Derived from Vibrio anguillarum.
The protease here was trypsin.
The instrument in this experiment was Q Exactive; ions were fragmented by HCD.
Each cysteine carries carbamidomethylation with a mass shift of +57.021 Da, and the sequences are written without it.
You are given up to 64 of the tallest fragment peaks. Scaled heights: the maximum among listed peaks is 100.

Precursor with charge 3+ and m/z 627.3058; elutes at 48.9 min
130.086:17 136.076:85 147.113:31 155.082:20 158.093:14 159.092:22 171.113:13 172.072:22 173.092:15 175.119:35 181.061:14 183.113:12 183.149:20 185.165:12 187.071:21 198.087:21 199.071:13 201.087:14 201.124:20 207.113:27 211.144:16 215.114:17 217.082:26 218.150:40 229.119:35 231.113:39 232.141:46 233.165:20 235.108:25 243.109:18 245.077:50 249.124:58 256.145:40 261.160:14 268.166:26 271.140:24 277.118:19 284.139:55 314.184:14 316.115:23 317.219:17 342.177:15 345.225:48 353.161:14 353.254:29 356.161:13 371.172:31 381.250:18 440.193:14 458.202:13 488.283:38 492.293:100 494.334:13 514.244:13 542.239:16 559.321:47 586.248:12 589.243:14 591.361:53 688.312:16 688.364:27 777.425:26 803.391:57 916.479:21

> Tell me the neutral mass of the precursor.
(m/z − 1.00728) × 3 = 1878.896 Da.

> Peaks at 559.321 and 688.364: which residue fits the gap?
Difference 129.043, in line with glutamate (E) (residue mass 129.043).

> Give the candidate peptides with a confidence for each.
EFPWSSMVLDEAGNVAK, probability 0.99

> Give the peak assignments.
y1-NH3 130.086 | y1 147.113 | imm W 159.092 | y2-NH3 201.124 | y2 218.150 | int. AGN 243.109 | a2 249.124 | int. GNV 271.140 | b2 277.118 | int. DEA 316.115 | y3 317.219 | int. AGNV 342.177 | int. PWS-H2O 353.161 | b3-H2O 356.161 | int. PWS 371.172 | int. PWSS 458.202 | y5 488.283 | b4-H2O 542.239 | y6 559.321 | int. PWSSM 589.243 | int. PWSSMV 688.312 | y7 688.364 | y8 803.391 | y9 916.479

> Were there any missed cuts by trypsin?
There are none.

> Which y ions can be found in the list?
y1, y2, y3, y5, y6, y7, y8 and y9.

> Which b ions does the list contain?
b2.